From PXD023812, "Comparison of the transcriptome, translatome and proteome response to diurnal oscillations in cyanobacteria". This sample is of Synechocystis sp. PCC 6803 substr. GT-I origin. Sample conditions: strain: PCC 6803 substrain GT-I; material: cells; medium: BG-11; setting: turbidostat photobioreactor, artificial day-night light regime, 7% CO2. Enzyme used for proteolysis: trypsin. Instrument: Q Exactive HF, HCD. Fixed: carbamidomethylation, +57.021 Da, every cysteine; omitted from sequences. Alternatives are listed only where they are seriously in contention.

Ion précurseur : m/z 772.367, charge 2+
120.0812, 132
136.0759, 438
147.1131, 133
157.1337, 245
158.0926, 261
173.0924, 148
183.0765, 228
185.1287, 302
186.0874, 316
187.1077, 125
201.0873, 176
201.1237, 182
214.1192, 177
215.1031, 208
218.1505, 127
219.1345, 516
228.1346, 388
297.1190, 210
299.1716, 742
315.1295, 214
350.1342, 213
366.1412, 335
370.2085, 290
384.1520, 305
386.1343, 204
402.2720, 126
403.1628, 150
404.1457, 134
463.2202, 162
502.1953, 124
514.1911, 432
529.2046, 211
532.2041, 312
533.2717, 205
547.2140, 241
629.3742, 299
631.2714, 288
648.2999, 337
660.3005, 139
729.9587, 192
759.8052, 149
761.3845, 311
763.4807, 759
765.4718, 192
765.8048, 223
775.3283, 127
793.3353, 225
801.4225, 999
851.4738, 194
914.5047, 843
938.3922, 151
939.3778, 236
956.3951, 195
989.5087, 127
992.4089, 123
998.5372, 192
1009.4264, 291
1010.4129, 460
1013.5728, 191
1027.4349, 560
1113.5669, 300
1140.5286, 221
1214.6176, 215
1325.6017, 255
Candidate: EANSYLDYAINALS
Chance of being right: 0.99
Other contenders: -
Modified residues: none | Chemical formula: C68H102N16O25 | Theoretical neutral mass: 1542.7202 Da | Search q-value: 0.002 | Protein match: C-phycocyanin alpha subunit (cpcA, Q54715) | Position in protein: 149-162 | Measured neutral mass: 1542.719 Da | Peptide ends: one end was not made by the enzyme | Order not shown by the fragments: E1-A2, S4-D7, N11-A12, L13-S14
Fragment ions: 299.1716 internal AIN; 1027.4349 b9; 219.1345 y2; 1010.4129 b9-NH3; 136.0759 Y immonium; 384.1520 b4-H2O; 1009.4264 b9-H2O; 370.2085 internal AINA; 1325.6017 b12; 547.2140 b5-H2O; 939.3778 b8-NH3; 183.0765 b2-H2O; 793.3353 b7; 1140.5286 b10; 315.1295 b3; 350.1342 internal DYA; 297.1190 b3-H2O; 956.3951 b8; 201.1237 y2-H2O; 201.0873 b2; 463.2202 internal LDYA; 938.3922 b8-H2O; 173.0924 a2; 660.3005 b6-H2O; 775.3283 b7-H2O